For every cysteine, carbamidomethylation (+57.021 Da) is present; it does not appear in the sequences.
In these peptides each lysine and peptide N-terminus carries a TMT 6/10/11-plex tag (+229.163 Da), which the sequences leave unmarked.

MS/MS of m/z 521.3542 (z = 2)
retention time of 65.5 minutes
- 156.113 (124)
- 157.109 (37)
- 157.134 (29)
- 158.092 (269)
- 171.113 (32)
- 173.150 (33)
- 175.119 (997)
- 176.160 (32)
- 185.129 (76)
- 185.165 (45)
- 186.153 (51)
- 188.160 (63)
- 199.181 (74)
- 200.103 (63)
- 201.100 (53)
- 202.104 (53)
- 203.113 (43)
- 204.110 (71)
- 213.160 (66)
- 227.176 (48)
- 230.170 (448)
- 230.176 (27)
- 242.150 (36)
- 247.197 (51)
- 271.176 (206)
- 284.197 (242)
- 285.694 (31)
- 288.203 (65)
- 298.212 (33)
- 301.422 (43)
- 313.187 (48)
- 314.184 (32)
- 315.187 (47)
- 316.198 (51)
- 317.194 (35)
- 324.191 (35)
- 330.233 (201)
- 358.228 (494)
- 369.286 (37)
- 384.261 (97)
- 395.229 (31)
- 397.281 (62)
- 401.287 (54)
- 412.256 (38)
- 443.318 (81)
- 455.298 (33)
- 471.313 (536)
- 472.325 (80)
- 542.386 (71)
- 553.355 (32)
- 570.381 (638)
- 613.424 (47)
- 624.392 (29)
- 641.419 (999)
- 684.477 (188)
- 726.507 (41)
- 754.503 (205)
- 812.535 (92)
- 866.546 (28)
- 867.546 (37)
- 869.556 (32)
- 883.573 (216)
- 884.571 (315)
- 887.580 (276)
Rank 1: QLVALLR (50%); or QLVALIR (50%)
I/L variants: identical fragment masses.
Neutral mass: 1040.694 Da
Annotated peaks, assuming the first:
* 175.119 = y1 +R
* 288.203 = y2 +L
* 401.287 = y3 +L
* 472.325 = y4 +A
* 684.477 = y6 +LV
* 358.228 = b1 +Q
* 471.313 = b2 +L
* 570.381 = b3 +V
* 641.419 = b4 +A
* 754.503 = b5 +L
* 157.109 = y1-H2O
* 158.092 = y1-NH3
* 271.176 = y2-NH3
* 384.261 = y3-NH3
* 455.298 = y4-NH3
* 553.355 = b3-NH3
* 624.392 = b4-NH3
* 330.233 = a1
* 443.318 = a2
* 542.386 = a3
* 613.424 = a4
* 726.507 = a5
* 157.134 = internal-AL-CO
* 171.113 = internal-VA
* 185.129 = internal-AL
* 185.165 = internal-LV-CO
* 199.181 = internal-LL-CO
* 213.160 = internal-LV
* 227.176 = internal-LL
* 284.197 = internal-LVA
* 298.212 = internal-ALL
* 397.281 = internal-LVAL
* 230.170 = whole tag

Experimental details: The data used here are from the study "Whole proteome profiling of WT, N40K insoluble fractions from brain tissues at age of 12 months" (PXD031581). The origin of the sample is Mus musculus. Sample details: run type: fraction series; material: hippocampus; time: 12 months of age; extract: RIPA-insoluble fraction (8 M urea, 2% SDS); tmt mix: wild type and N40K transgenic; fraction: 35. Peptides were produced with trypsin as the protease. Instrument = Q Exactive HF; fragmentation = HCD.